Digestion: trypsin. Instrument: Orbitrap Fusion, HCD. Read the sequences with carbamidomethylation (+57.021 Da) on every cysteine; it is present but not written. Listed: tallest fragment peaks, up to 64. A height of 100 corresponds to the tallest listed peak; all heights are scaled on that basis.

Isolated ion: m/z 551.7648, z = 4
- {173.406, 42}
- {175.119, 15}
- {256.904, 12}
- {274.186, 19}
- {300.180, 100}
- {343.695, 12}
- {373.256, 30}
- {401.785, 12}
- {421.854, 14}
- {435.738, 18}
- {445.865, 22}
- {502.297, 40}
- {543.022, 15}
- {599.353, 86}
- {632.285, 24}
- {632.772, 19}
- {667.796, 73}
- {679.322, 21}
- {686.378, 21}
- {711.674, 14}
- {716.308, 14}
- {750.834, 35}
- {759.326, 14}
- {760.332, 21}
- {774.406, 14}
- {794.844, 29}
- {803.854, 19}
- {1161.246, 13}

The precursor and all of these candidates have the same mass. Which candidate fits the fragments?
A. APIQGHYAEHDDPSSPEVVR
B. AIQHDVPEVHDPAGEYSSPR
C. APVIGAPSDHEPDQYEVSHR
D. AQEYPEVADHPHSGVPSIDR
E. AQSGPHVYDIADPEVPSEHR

Option A.

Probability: 0.99
Interpreted peaks: 300.180 is y5++, 599.353 is y5+, 667.796 is b12++, 502.297 is y4+, 750.834 is b14-H2O++, 373.256 is y3+, 794.844 is b15-NH3++, 686.378 is y6+, 679.322 is y18+++, 274.186 is y2+, 435.738 is y8++, 175.119 is y1+, 711.674 is y19+++, 716.308 is b13++, 343.695 is y6++